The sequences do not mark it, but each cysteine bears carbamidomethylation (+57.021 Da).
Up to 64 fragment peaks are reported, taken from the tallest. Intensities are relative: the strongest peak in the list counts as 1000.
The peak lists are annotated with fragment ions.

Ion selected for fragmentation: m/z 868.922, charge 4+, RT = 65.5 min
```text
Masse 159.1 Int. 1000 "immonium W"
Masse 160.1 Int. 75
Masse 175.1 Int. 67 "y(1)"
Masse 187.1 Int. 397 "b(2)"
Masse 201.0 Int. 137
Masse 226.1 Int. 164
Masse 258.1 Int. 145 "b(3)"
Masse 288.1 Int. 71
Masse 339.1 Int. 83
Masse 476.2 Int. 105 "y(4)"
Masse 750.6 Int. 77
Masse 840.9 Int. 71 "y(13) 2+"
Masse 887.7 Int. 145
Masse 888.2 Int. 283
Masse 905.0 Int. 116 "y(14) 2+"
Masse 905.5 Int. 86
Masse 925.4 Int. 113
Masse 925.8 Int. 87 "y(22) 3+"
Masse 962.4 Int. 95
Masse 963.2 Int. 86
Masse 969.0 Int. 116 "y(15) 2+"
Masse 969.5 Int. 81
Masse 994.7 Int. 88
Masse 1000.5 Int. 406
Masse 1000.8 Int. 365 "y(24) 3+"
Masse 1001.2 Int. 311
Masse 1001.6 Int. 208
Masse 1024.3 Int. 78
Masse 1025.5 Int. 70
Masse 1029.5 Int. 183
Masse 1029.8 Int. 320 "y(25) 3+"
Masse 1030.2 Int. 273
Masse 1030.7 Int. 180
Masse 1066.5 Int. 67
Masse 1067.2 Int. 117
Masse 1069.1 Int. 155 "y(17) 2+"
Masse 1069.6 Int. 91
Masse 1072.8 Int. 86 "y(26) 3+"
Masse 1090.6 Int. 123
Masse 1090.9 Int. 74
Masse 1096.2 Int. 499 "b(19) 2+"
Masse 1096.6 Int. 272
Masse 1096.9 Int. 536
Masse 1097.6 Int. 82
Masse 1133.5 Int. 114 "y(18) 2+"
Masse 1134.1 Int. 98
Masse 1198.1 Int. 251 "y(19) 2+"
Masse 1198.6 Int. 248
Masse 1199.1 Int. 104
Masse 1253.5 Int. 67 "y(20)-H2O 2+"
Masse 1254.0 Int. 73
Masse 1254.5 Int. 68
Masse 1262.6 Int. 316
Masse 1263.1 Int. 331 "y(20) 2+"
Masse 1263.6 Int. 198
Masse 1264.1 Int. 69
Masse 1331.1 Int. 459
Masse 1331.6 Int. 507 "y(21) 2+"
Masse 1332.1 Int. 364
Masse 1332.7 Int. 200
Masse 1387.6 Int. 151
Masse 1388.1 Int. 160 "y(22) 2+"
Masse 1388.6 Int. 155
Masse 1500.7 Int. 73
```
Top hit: SVAESPQLHEEESLKEQLREYAQWEEATR (0.99)
Modifications: none
Calculated monoisotopic mass: 3471.6543 Da
Intensity explained: 41%
Bonds covered: 16 of 28
Precursor neutral mass: 3471.659 Da

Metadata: Cleaved with trypsin. Fragmentation by HCD. Low-resolution MS/MS; allow 0.5 m/z on fragment masses.